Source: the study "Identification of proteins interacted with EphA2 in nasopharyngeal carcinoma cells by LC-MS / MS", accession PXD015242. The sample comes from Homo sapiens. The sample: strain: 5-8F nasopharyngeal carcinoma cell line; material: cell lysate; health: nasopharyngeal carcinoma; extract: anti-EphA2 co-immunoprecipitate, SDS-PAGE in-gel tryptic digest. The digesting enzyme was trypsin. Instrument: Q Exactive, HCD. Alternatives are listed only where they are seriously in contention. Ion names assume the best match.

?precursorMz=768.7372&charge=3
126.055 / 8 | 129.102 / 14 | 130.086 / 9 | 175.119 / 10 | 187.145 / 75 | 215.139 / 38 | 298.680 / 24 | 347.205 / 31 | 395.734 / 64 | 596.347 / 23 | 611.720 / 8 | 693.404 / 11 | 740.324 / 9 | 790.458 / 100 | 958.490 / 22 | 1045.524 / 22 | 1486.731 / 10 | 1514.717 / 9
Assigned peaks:
187.145	a2
215.139	b2
347.205	b7^2+
298.680	b6^2+
596.347	b6
129.102	y1-H2O
693.404	b7
1486.731	b15-NH3
130.086	y1-NH3
Proposed sequence: TLARPGPEPAPATDERDRVQK
Estimated confidence: 60%
Other contenders: anything else (40%)